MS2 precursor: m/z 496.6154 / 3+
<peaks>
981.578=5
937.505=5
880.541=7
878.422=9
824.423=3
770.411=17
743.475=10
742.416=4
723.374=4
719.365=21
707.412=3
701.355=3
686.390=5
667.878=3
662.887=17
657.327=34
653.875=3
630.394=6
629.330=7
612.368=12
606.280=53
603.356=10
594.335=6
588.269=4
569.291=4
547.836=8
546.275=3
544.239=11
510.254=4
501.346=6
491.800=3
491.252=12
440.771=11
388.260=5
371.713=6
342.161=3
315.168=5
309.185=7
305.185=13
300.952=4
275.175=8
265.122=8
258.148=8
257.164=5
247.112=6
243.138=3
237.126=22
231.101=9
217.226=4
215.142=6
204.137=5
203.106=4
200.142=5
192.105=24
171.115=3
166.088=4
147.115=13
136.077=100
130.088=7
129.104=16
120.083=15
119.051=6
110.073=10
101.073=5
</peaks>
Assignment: YTELTHLEILQK - 0.99
Theoretical neutral mass: 1486.8031 Da | Precursor error: +14.2 ppm | Bond coverage: 11 of 11 | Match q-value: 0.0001 | Protein match: Uridylate kinase (pyrH, A0A9Q3XWA0) | Residues: 182-193 | Observed mass: 1486.824 Da
Marked peaks:
136.08	imm(Y)
237.13	a2+
662.89	y11++
129.10	y1-H2O+
147.12	y1+
440.77	y7++
603.36	y10-H2O++
110.07	imm(H)
743.48	y6+
231.10	internal TE
265.12	b2+
258.15	y2-NH3+
547.84	y9++
275.18	y2+
130.09	y1-NH3+
880.54	y7+
630.39	y5+
501.35	y4+
247.11	b2-H2O+
215.14	internal LT
101.07	imm(Q)
981.58	y8+
257.16	y2-H2O+
388.26	y3+
203.11	internal TE-CO
243.14	internal EL
653.88	y11-H2O++

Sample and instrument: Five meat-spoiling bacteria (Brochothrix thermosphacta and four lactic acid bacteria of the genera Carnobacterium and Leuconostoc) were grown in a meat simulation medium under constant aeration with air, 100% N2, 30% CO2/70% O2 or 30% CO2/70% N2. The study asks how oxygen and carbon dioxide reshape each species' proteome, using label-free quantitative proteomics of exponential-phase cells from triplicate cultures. Sample conditions: material: bacterial cells; medium: meat simulation medium; time: exponential growth phase. Digestion of the proteins employed trypsin. MS/MS on Q Exactive HF-X, fragmentation by HCD.